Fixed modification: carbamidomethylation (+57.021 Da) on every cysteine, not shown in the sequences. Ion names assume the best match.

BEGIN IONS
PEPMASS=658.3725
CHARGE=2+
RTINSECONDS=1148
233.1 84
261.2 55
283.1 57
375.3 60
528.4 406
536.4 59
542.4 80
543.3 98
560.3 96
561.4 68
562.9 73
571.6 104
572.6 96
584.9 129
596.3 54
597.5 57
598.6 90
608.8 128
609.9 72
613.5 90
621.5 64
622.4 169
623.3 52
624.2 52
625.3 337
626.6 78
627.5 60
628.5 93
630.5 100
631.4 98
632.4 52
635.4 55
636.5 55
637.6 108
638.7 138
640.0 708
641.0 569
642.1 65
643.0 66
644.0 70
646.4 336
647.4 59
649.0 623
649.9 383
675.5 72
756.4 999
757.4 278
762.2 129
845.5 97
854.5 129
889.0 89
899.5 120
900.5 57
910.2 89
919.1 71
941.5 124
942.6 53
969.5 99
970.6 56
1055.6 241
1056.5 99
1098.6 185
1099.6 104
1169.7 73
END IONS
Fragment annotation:
- 756.4: y7
- 649.0: precursor-H2O++
- 528.4: y10++
- 757.4: y7 isotope
- 1055.6: y10
- 1098.6: b10
- 584.9: y11++
- 941.5: y9
- 1099.6: b10 isotope
- 1056.5: y10 isotope
- 969.5: b9
- 543.3: b5-NH3
- 560.3: b5
- 233.1: a2
- 542.4: b5-H2O
- 1169.7: b11
- 375.3: b3
- 970.6: b9 isotope
- 261.2: b2
- 942.6: y9 isotope
Proposed sequence: FINGKPQAIEAK (99%)
Modifications: none
Chemical formula: C60H98N16O17
Calculated monoisotopic mass: 1314.7296 Da
Precursor mass error: +0.7 ppm
Matched intensity: 41%
Backbone bonds with an ion: 7 of 11
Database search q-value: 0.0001
From protein: Photosystem II reaction center Psb28 protein (CHLRE_10g440450v5, A8III5)
Taxon: Chlamydomonas reinhardtii
Neutral mass: 1314.730 Da
Order not fixed by the main ion series: G4-K5, P6-I9

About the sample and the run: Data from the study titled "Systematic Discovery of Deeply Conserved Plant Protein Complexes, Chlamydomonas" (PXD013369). Sample source (organism): Chlamydomonas reinhardtii. Conditions of this sample: run type: fraction series; material: whole cells; fraction: 50. Protease: trypsin. Tandem mass spectra were obtained by CID. MS2 resolution: low (0.5 m/z tolerance).